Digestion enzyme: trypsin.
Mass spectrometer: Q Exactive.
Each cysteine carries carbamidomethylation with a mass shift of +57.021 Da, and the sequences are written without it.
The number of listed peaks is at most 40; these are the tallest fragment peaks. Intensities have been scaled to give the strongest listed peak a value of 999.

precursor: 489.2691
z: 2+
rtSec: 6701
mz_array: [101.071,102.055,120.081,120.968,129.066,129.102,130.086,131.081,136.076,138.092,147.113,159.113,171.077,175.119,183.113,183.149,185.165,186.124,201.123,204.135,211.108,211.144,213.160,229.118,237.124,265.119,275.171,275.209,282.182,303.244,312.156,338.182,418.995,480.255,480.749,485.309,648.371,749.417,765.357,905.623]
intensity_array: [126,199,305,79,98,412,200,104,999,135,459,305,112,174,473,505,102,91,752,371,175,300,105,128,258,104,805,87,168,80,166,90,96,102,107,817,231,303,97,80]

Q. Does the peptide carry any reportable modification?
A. None to report.

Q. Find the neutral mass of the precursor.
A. 976.524 Da = 2 × (m/z − 1.00728).

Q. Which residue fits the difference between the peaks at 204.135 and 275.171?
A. Gap: 71.036 | Match: alanine (A) | Residue mass: 71.037

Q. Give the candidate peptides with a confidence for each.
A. EVTYPIAGK - very strong

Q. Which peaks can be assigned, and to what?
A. immonium Y (136.076) | y5 (485.309) | y3 (275.171) | a2 (201.123) | PI-CO internal (183.149) | y1 (147.113) | y1-H2O (129.102) | y2 (204.135) | y7 (749.417) | PI internal (211.144) | TY-CO internal (237.124) | y6 (648.371) | y1-NH3 (130.086) | a1 (102.055) | b2-H2O (211.108) | PIA internal (282.182) | b3-H2O (312.156) | b2 (229.118) | AG-CO internal (101.071) | TY internal (265.119) | AG internal (129.066) | y2-H2O (186.124)

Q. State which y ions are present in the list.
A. y1, y2, y3, y5, y6 and y7.

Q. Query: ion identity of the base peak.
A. Peak at m/z 136.076, assigned immonium Y: the immonium ion of tyrosine.